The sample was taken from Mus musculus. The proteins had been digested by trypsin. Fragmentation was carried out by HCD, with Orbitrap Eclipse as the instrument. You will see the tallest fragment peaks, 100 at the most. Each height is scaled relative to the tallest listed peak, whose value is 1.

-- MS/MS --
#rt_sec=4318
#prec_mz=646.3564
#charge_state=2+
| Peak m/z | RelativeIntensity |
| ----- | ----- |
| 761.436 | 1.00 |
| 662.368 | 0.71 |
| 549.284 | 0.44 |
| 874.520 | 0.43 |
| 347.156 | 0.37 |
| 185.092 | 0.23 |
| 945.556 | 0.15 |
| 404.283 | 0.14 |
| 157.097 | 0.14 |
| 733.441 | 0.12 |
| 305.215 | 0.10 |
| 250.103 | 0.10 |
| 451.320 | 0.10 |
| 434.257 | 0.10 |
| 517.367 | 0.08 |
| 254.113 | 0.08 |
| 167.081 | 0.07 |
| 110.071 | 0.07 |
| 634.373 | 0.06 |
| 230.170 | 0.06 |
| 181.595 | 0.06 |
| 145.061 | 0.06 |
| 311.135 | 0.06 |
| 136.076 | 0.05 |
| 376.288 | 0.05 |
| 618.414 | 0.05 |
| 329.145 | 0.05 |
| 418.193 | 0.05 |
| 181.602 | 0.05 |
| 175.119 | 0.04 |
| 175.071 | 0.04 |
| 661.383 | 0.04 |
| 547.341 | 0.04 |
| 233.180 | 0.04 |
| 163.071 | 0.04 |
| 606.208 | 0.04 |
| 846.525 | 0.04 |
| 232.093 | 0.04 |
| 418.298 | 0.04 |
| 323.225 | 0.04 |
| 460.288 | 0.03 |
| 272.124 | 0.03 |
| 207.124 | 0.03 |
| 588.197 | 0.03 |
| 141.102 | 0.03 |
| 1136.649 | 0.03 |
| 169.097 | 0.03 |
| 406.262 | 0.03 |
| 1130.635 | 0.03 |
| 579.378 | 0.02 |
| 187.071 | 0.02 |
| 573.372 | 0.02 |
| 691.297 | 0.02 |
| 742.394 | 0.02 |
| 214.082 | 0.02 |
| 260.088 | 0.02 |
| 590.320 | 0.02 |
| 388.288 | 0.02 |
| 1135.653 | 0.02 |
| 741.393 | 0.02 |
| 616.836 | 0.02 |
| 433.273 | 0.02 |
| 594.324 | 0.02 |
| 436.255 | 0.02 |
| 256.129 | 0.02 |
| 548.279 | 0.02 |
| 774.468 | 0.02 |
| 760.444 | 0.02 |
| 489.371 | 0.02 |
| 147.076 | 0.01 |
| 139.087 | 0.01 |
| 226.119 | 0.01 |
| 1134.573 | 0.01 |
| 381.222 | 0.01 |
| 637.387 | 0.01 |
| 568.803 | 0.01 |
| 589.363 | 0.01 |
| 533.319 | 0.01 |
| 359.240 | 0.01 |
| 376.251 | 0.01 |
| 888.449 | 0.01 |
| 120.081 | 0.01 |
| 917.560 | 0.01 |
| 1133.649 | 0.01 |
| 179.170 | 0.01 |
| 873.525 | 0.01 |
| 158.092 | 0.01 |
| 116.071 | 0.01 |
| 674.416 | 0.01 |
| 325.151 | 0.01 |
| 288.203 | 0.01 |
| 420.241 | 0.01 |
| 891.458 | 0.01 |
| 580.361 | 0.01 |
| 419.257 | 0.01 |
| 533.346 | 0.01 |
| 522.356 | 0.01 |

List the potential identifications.
- [TMTpro]-EDLVLAPSSG, probability 99%

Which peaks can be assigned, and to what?
163.07 (y2), 250.10 (y3), 347.16 (y4), 418.19 (y5), 434.26 (b1), 549.28 (b2), 662.37 (b3), 761.44 (b4), 874.52 (b5), 945.56 (b6), 145.06 (y2-H2O), 232.09 (y3-H2O), 329.15 (y4-H2O), 406.26 (a1), 634.37 (a3), 733.44 (a4), 846.53 (a5), 917.56 (a6), 141.10 (AP-CO internal), 147.08 (SS-CO internal), 157.10 (PS-CO internal), 167.08 (PS-H2O internal), 169.10 (AP internal), 175.07 (SS internal), 185.09 (PS internal), 254.11 (PSS-H2O internal), 256.13 (APS internal), 272.12 (PSS internal), 305.22 (tag ion)

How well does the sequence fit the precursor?
Error -0.7 ppm vs. calculated m/z 646.3569.

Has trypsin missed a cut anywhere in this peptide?
It has none.

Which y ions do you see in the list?
y2, y3, y4 and y5.

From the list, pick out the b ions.
b1, b2, b3, b4, b5 and b6.